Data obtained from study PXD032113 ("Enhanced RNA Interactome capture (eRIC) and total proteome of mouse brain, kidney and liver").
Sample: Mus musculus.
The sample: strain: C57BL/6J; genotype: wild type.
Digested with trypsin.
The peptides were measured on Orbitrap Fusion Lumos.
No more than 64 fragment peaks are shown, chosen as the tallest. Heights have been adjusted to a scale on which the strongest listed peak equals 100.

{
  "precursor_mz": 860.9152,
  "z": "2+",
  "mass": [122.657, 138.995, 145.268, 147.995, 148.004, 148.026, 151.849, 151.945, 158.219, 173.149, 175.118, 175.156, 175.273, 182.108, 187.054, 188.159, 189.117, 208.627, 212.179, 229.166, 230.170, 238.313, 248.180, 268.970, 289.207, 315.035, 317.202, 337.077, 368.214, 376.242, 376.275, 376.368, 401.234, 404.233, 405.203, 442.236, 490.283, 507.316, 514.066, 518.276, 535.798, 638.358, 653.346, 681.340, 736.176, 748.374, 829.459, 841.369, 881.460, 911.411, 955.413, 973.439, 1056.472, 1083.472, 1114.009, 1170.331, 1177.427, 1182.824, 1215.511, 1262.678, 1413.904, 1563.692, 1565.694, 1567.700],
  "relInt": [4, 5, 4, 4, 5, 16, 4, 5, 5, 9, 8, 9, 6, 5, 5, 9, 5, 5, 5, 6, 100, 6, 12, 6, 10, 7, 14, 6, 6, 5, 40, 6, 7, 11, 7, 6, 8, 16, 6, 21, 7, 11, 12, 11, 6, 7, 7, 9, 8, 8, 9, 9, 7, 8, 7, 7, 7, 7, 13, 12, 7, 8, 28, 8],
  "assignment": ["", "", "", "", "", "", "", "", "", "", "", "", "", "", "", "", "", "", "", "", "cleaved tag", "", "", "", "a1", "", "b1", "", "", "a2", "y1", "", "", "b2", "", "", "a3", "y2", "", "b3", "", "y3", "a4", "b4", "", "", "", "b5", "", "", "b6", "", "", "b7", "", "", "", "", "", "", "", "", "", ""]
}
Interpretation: (+229.16)-SSNYC(+57.02)NQMMK(+229.16) (99%)
Modified residues: a TMT 6/10/11-plex tag on the N-terminus, carbamidomethylation on C5 and a TMT 6/10/11-plex tag on K10
Formula: C65[13C]8H119N17[15N]2O22S3
Monoisotopic mass: 1719.8148 Da
Error: +0.6 ppm
Bond coverage: 9 of 9
Neutral mass: 1719.816 Da
Cleavage: one end was not made by the enzyme
Stretches of unproven order: none